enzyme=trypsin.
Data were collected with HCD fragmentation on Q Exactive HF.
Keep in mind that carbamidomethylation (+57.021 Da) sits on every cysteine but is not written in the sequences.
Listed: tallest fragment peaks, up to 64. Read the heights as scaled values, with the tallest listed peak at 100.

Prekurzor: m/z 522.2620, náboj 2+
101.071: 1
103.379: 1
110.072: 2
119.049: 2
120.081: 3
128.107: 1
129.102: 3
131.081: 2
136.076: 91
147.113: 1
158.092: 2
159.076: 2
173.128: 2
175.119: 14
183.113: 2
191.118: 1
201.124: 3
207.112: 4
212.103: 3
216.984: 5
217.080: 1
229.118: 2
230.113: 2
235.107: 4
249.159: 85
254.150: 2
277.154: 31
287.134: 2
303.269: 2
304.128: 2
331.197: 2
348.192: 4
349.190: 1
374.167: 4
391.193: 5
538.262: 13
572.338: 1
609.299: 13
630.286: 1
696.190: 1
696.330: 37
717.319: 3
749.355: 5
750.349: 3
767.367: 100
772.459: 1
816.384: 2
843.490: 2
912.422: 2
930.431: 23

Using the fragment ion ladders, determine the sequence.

For the precursor at m/z 522.2620 in charge state 2+, the neutral mass is 1042.509 Da.

y series, C-terminal residue first, counted from water plus a proton (19.018):
y1 175.119: +156.101 = R
y3 391.193: +216.074 = tentatively D + T, or E + S, order unknown
y4 538.262: +147.069 = F
y5 609.299: +71.037 = A
y6 696.330: +87.031 = S
y7 767.367: +71.037 = A
y8 930.431: +163.064 = Y
Taking the last y ion from MH+ leaves 113.09 = L/I

b ions in order from the N-terminus, measured from a proton (1.007):
b2 277.154: +276.147 = tentatively L/I + Y, order unknown
b3 348.192: +71.038 = A

These singly charged ions give only part of the sequence: LYASAF<gap 216.074>R. L = Leu or Ile.

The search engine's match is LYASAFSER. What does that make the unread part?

The gap of 216.074 is SE, calculated 216.075.
Peptide mass: 1042.508 Da (calculated).

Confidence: 99%
Marked peaks:
m/z 175.12: y(1)+
m/z 391.19: y(3)+
m/z 538.26: y(4)+
m/z 609.30: y(5)+
m/z 696.33: y(6)+
m/z 767.37: y(7)+
m/z 930.43: y(8)+
m/z 277.15: b(2)+
m/z 348.19: b(3)+
m/z 158.09: y(1)-NH3+
m/z 287.13: y(2)-NH3+
m/z 374.17: y(3)-NH3+
m/z 749.36: y(7)-H2O+
m/z 912.42: y(8)-H2O+
m/z 249.16: a(2)+
m/z 131.08: int AS-CO
m/z 159.08: int AS
m/z 207.11: int YA-CO
m/z 212.10: int ASA-H2O
m/z 217.08: int SE
m/z 230.11: int ASA
m/z 235.11: int YA
m/z 120.08: imm. F
m/z 136.08: imm. Y
Further peaks fit a co-eluting peptide: VTASLLGAPSK [z=2] - y(1)+ 147.11, b(2)+ 201.12, y(3)+ 331.20, y(6)+ 572.34, y(8)+ 772.46, y(9)+ 843.49